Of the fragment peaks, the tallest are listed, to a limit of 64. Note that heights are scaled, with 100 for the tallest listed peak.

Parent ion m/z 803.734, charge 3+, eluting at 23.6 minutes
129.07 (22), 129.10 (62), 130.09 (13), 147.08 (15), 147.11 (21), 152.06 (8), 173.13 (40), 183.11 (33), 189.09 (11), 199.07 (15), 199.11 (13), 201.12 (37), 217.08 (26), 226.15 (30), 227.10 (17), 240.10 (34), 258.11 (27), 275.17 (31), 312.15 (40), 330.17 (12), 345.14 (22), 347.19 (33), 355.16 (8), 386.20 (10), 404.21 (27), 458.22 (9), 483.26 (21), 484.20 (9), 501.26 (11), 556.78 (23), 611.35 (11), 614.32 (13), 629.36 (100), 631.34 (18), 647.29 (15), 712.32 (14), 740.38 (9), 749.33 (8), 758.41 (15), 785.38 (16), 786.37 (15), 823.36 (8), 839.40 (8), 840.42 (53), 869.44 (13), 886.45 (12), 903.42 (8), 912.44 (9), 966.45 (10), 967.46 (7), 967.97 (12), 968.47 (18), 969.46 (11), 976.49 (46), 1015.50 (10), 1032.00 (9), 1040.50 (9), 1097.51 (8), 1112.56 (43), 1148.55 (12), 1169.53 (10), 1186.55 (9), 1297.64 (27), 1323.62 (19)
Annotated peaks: internal-GA at 129.07; y1-H2O at 129.10; y1-NH3 at 130.09; y1 at 147.11; a2 at 173.13; b2-H2O at 183.11; internal-SE-CO at 189.09; internal-SE-H2O at 199.07; internal-PE-CO at 199.11; b2 at 201.12; internal-SE at 217.08; internal-KP at 226.15; internal-PE at 227.10; internal-EQ-H2O at 240.10; internal-EQ at 258.11; y3 at 275.17; b3-H2O at 312.15; b3 at 330.17; internal-SEQ at 345.14; internal-EQP at 355.16; y4-H2O at 386.20; y4 at 404.21; b4 at 458.22; internal-KPEQ at 483.26; internal-EQPE at 484.20; y10++ at 556.78; y6-H2O at 611.35; y6 at 629.36; internal-PEERAE at 712.32; y7-H2O at 740.38; y7 at 758.41; y8-NH3 at 869.44; y8 at 886.45; y17-NH3++ at 967.97; y17-NH3++ 13C at 968.47; b8 at 969.46; y17++ at 976.49; y9 at 1015.50; y18-NH3++ at 1032.00; b9 at 1040.50; y10 at 1112.56; y20++ at 1148.55; b10 at 1169.53; b11 at 1297.64
Top candidate: LSEQPEERAEKPEQEPKEGAK, 0.99
Matched intensity: 77% | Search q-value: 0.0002

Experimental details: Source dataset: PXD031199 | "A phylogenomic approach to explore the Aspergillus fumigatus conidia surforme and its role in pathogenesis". Sample conditions: material: conidial surface peptides (trypsin shaving); medium: potato dextrose agar. Proteolytic enzyme: trypsin. Instrument used: Q Exactive HF.